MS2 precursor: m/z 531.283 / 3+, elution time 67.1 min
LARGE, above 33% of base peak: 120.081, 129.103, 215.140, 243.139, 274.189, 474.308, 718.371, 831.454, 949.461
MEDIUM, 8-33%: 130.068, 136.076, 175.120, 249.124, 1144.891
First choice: LEEFNKIEDSIVR, probability 99%
Formula: C70H114N18O24; Intensity explained: 66%; Protein: Threonine dehydratase (SP_0454, A0A0H2UNT1); Location: 225-237; Species: Streptococcus pneumoniae; Measured neutral mass: 1590.827 Da
Assigned peaks: 175.120 [y1], 274.189 [y2], 474.308 [y4], 718.371 [y6], 831.454 [y7], 243.139 [b2], 215.140 [a2], 120.081 [imm. F]

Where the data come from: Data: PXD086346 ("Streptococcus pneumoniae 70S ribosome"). The sample was obtained from Streptococcus pneumoniae TIGR4. Conditions of this sample: strain: TIGR4; material: purified 70S ribosome; genotype: wild type; extract: in-gel trypsin digest, three gel slices. Protein cleavage by trypsin. Spectrometer: Q Exactive HF.